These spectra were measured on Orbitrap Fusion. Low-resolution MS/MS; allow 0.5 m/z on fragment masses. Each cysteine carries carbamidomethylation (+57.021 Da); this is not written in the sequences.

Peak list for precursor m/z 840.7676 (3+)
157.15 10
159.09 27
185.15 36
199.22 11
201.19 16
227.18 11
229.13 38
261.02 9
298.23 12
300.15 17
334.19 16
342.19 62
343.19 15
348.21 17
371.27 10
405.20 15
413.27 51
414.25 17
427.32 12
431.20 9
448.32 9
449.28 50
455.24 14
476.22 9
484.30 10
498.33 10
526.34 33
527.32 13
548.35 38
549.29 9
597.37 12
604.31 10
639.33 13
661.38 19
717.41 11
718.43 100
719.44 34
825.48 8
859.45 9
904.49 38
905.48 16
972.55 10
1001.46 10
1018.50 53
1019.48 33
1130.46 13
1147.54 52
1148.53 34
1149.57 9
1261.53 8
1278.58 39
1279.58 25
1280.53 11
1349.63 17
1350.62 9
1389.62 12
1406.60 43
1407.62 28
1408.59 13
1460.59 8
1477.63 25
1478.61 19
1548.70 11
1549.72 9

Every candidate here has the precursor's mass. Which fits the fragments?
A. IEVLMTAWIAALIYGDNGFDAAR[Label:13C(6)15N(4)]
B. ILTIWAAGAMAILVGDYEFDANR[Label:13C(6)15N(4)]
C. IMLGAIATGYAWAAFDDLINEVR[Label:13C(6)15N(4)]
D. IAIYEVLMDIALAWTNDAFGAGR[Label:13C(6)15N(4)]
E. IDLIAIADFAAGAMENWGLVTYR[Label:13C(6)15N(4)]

The answer is E.

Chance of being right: 0.99
Fragment ions: {"Imm-W": 159.09, "y(1)": 185.15, "a(2)": 201.19, "b(2)": 229.13, "b(3)": 342.19, "y(2)": 348.21, "b(8)(2+)": 413.27, "a(4)": 427.32, "y(3)-H2O": 431.20, "y(3)": 449.28, "b(4)": 455.24, "a(5)": 498.33, "b(5)": 526.34, "b(5) iso1": 527.32, "y(4)": 548.35, "y(4) iso1": 549.29, "b(6)": 639.33, "y(5)": 661.38, "y(6)": 718.43, "y(6) iso1": 719.44, "b(8)": 825.48, "y(7)": 904.49, "y(7) iso1": 905.48, "b(9)": 972.55, "y(8)-NH3": 1001.46, "y(8)": 1018.50, "y(8) iso1": 1019.48, "y(9)-NH3": 1130.46, "y(9)": 1147.54, "y(9) iso1": 1148.53, "y(10)-NH3": 1261.53, "y(10)": 1278.58, "y(10) iso1": 1279.58, "y(11)": 1349.63, "y(11) iso1": 1350.62, "y(12)-NH3": 1389.62, "y(12)": 1406.60, "y(12) iso1": 1407.62, "y(13)": 1477.63, "y(13) iso1": 1478.61, "y(14)": 1548.70, "y(14) iso1": 1549.72}